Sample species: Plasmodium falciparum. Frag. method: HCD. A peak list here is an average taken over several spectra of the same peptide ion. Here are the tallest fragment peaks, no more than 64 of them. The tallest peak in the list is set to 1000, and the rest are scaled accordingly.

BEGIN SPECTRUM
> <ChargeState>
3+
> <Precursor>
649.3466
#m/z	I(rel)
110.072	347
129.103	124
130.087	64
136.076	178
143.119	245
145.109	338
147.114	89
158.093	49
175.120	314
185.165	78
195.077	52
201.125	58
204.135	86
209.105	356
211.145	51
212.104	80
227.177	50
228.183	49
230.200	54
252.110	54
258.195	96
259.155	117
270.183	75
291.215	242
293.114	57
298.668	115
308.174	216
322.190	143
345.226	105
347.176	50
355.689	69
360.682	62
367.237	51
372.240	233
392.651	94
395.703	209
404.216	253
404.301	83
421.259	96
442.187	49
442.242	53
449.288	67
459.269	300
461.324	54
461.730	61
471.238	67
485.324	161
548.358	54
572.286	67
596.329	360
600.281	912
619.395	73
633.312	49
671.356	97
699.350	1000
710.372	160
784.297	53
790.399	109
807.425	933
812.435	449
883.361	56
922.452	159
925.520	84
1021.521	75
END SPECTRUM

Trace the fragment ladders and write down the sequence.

The neutral mass of the precursor (m/z 649.3466, 3+) is 1945.018 Da.

The y ladder begins at 19.018 (water plus a proton) and is read from the C-terminus:
y1 175.120: +156.102 = R
y3 345.226: +170.106 = maybe A + V, or G + L/I; order not shown
y4 459.269: +114.043 = N
y5 596.329: +137.060 = H
y6 710.372: +114.043 = N
y7 807.425: +97.053 = P
y8 922.452: +115.027 = D
y9 1021.521: +99.069 = V
Subtracting the last y ion from MH+: 924.50 = a gap, not read here

The b ions, taken from the N-terminus, build up from a proton (1.007):
b1 308.174: +307.167 = Y with the terminal +144.10
b2 471.238: +163.064 = Y
b3 600.281: +129.043 = E
b4 699.350: +99.069 = V
b5 812.435: +113.085 = L/I
b6 925.520: +113.085 = L/I

Together the steps give (+144.10)-YYEVLLVDPNHN{170.106}R, with each open stretch written as its mass. Read L as L or I.

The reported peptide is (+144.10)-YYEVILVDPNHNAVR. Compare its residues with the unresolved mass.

- AV: calculated 170.106, observed 170.106
The peptide's calculated mass is 1945.018 Da.

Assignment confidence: confident, 99%
Fragment ions:
110.07  imm. H
136.08  imm. Y
145.11  tag ion
158.09  y1-17
175.12  y1
212.10  int PN
227.18  int IL
252.11  int NH
293.11  int YE
298.67  y5(2+)
308.17  b1
345.23  y3
347.18  y6-17(2+)
355.69  y6(2+)
395.70  y7-17(2+)
404.22  y7(2+)
442.24  y4-17
459.27  y4
461.73  y8(2+)
471.24  b2
572.29  a3
596.33  y5
600.28  b3
633.31  int PNHNAV
671.36  a4
699.35  b4
710.37  y6
790.40  y7-17
807.43  y7
812.44  b5
922.45  y8
925.52  b6
1021.52  y9